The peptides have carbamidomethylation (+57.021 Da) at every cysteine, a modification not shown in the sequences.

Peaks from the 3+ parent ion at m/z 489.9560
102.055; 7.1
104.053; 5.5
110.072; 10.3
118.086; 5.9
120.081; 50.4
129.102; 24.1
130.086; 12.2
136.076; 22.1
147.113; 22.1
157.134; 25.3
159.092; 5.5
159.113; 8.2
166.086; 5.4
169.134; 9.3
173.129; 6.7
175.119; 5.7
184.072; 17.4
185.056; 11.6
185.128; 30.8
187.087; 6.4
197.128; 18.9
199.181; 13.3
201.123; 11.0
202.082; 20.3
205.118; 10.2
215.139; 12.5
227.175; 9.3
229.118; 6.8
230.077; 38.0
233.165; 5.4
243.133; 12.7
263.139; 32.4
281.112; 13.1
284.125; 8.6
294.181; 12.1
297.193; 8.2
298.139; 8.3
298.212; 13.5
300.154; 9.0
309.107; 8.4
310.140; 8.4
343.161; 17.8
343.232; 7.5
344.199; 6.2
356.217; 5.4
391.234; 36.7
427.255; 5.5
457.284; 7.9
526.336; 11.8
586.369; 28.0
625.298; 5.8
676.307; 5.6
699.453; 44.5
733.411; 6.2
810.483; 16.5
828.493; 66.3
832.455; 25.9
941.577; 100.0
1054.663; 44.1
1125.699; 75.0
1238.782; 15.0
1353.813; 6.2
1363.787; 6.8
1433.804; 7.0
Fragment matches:
y1 +K 147.113
y3 +PV 343.232
y5 +SR 586.369
y6 +L 699.453
y7 +E 828.493
y8 +L 941.577
y9 +L 1054.663
y10 +A 1125.699
y11 +I 1238.782
y12 +D 1353.813
b2 +ND 230.077
b3 +I 343.161
y1-H2O 129.102
y1-NH3 130.086
y7-H2O 810.483
a2 202.082
int(IA-CO) 157.134
int(PV-CO) 169.134
int(LS-CO) 173.129
int(IA) 185.128
int(PV) 197.128
int(LL-CO) 199.181
int(LS) 201.123
int(LE-CO) 215.139
int(LL) 227.175
int(DI) 229.118
int(LE) 243.133
int(IAL) 298.212
int(DIA) 300.154
int(LLE) 356.217
int(ALLE) 427.255
E immonium 102.055
Likeliest peptide: NDIALLELSRPVK
Chance of being right: 99%
Alternative assignments: -
Calculated mass: 1466.8457 Da; Share of listed intensity explained: 65%; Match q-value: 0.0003; Taxon: Nematostella vectensis; Observed mass: 1466.846 Da; Stretches of unproven order: S9-R10, P11-V12

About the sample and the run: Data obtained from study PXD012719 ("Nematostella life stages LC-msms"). Sample from Nematostella vectensis. Cleaved with trypsin. Measurements were performed with Q Exactive as the instrument. These are deconvoluted peaks, so an ion of higher charge, the precursor included, can appear at its 1+ m/z.